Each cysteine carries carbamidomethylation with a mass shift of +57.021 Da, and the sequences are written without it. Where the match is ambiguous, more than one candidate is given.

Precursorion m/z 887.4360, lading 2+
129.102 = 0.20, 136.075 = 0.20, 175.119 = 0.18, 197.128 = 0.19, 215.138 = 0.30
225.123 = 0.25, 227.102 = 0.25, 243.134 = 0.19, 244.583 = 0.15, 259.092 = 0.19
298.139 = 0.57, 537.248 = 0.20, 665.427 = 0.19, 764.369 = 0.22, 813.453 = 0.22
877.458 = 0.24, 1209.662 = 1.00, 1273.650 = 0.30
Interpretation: ELEEPEAVLNIQSM(+15.99)R
Chance of being right: 0.90
Runners-up: none in contention
Modifications: oxidation on M14; Formula: C74H124N20O28S; Calculated monoisotopic mass: 1772.8615 Da; Bond coverage: 6 of 14; Neutral mass: 1772.857 Da; Residues whose order the peaks leave open: E1-L2, P5-V8, N10-I11, Q12-M14
Ion assignments: 175.119 (y(1)), 215.138 (a(2)), 225.123 (b(2)-H2O), 243.134 (b(2)), 298.139 (internal PEA), 537.248 (y(4)), 764.369 (y(6)), 813.453 (y(7)-CH4SO), 877.458 (y(7)), 1209.662 (y(11)-CH4SO), 1273.650 (y(11))

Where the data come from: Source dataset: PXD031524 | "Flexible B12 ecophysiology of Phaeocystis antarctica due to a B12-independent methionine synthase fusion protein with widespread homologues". Source species: Phaeocystis antarctica. Protein digestion was performed with trypsin. The peptides were measured on Q Exactive.